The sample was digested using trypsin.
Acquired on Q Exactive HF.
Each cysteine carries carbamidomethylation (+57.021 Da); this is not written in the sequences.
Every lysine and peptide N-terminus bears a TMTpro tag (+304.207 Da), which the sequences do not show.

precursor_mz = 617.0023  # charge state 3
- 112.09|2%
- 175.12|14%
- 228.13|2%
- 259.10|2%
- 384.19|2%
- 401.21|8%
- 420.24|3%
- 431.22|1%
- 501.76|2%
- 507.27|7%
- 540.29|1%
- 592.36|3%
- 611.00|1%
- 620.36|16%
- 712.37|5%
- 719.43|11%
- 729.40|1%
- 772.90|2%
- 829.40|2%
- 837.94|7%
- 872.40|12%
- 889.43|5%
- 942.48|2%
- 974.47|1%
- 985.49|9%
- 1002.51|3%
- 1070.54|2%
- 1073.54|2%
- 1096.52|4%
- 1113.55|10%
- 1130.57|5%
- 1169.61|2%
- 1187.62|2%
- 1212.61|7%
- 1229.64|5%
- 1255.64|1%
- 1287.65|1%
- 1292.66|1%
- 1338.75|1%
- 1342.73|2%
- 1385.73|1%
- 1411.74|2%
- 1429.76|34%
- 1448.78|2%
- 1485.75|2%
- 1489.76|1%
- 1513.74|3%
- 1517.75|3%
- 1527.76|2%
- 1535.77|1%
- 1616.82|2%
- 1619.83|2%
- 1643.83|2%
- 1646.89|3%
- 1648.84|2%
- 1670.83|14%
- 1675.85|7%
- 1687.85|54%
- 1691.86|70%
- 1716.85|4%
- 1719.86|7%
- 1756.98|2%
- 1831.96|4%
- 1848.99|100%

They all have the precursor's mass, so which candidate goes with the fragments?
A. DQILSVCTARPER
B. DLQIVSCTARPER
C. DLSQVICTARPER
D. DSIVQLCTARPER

D, which is DSIVQLCTARPER. The b and y ion matches total 9 for A, 9 for B, 13 for C and 16 for D.

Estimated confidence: firm, 99%
Peaks accounted for:
112.09	R-NH3 immonium
175.12	y1+
384.19	y3-NH3+
401.21	y3+
420.24	b1+
501.76	y8++
507.27	b2+
540.29	y4-NH3+
592.36	a3+
611.00	p-H2O+++
620.36	b3+
712.37	y6-NH3+
719.43	b4+
729.40	y6+
837.94	b12++
872.40	y7-NH3+
889.43	y7+
985.49	y8-NH3+
1002.51	y8+
1113.55	y9-NH3+
1130.57	y9+
1212.61	y10-NH3+
1229.64	y10+
1342.73	y11+
1411.74	y12-H2O+
1429.76	y12+
1448.78	b10+
1848.99	p+